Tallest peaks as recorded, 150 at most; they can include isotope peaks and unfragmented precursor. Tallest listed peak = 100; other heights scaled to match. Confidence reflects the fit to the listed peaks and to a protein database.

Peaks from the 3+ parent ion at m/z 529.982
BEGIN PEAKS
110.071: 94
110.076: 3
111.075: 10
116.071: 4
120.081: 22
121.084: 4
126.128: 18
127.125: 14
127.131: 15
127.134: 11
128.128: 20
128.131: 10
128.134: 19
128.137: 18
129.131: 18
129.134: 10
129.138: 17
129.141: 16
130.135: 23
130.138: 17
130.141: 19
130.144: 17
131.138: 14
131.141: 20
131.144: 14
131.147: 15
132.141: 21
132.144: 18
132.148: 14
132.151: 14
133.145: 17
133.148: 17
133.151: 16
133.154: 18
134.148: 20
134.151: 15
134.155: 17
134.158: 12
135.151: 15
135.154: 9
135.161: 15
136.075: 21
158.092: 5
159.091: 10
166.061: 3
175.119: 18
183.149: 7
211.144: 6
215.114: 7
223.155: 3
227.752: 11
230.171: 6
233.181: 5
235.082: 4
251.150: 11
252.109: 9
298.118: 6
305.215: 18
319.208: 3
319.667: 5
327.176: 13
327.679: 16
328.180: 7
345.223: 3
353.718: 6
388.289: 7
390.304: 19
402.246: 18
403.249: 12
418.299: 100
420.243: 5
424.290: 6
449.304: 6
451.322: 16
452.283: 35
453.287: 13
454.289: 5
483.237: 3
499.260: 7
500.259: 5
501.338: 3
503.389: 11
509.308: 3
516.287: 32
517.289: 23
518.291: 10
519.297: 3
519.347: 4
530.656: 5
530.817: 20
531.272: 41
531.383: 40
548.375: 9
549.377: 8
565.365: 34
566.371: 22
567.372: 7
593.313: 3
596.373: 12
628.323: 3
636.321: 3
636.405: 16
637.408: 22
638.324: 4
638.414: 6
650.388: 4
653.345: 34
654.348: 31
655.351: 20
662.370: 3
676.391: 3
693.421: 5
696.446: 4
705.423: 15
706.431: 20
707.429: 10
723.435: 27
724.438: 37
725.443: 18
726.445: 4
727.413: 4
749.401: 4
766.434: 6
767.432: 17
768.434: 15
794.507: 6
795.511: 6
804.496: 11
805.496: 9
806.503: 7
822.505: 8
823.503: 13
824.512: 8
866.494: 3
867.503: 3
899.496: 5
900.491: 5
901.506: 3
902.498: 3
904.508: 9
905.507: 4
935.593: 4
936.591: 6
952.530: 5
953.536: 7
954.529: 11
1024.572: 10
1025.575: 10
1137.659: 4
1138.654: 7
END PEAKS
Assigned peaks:
* 175.12 = y1
* 345.22 = y3
* 402.25 = y4
* 516.29 = y5
* 653.35 = y6
* 327.18 = y6++
* 766.43 = y7
* 952.53 = y9
* 452.28 = b1
* 565.37 = b2
* 636.41 = b3
* 723.44 = b4
* 822.51 = b5
* 935.59 = b6
* 158.09 = y1-NH3
* 215.11 = y2-NH3
* 499.26 = y5-NH3
* 636.32 = y6-NH3
* 749.40 = y7-NH3
* 705.42 = b4-H2O
* 804.50 = b5-H2O
* 424.29 = a1
* 794.51 = a5
* 223.16 = int(LH-CO)
* 251.15 = int(LH)
* 252.11 = int(HN)
* 110.07 = imm H
* 120.08 = imm F
* 305.22 = whole tag
* 126.13 = reporter
* 127.13 = reporter
* 127.13 = reporter
* 127.13 = reporter
* 128.13 = reporter
* 128.13 = reporter
* 128.13 = reporter
* 128.14 = reporter
* 129.13 = reporter
* 129.13 = reporter
* 129.14 = reporter
* 129.14 = reporter
* 130.14 = reporter
* 130.14 = reporter
* 130.14 = reporter
* 130.14 = reporter
* 131.14 = reporter
* 131.14 = reporter
* 131.14 = reporter
* 131.15 = reporter
* 132.14 = reporter
* 132.14 = reporter
* 132.15 = reporter
* 132.15 = reporter
* 133.15 = reporter
* 133.15 = reporter
* 133.15 = reporter
* 133.15 = reporter
* 134.15 = reporter
* 134.15 = reporter
* 134.16 = reporter
* 134.16 = reporter
* 135.15 = reporter
* 135.15 = reporter
* 135.16 = reporter
* 111.08 = imm H 13C
* 121.08 = imm F 13C
* 453.29 = b1 13C
* 454.29 = b1 13C2
* 500.26 = y5-NH3 13C
* 517.29 = y5 13C
* 518.29 = y5 13C2
* 519.30 = y5 13C3
* 566.37 = b2 13C
* 567.37 = b2 13C2
* 795.51 = a5 13C
* 805.50 = b5-H2O 13C
* 806.50 = b5-H2O 13C2
Top candidate: (tmtpro)-FLASVLHNGLGR 99%
Modified residues: a TMTpro tag on the N-terminus
Backbone bonds with an ion: 10 of 11
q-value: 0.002
Protein's organism: Homo sapiens
Neutral mass: 1586.924 Da

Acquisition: Sample source (organism): Homo sapiens. Sample details: material: cells. Peptides were generated by digestion with trypsin. MS2 fragmentation method: HCD.